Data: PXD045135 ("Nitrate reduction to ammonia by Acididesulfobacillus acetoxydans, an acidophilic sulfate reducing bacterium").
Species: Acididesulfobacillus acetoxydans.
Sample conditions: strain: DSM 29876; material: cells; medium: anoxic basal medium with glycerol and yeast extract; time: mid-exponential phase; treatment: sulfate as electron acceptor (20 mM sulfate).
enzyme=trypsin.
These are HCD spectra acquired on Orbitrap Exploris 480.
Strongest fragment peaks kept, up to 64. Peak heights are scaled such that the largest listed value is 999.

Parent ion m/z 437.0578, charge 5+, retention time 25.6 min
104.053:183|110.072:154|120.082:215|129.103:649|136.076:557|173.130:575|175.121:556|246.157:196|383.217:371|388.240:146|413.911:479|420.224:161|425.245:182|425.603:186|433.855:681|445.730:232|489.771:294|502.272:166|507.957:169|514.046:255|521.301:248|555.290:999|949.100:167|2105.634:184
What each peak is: 175.121 [y1], 246.157 [y2], 383.217 [y3], 445.730 [y8^2], 502.272 [y9^2], 425.245 [b7-NH3^2], 110.072 [imm H], 136.076 [imm Y]
Putative peptide: KLELREPIKALGTYSVHAR (strong, 90%)
Elemental formula: C98H165N29O27 | Monoisotopic mass: 2180.2430 Da | Matched intensity: 30% | Backbone bonds with an ion: 5 of 18 | Source protein: Large ribosomal subunit protein bL9 (rplI, A0A8S0Y1P9) | Observed mass: 2180.253 Da | Order taken from the database: K1-A10, G12-V16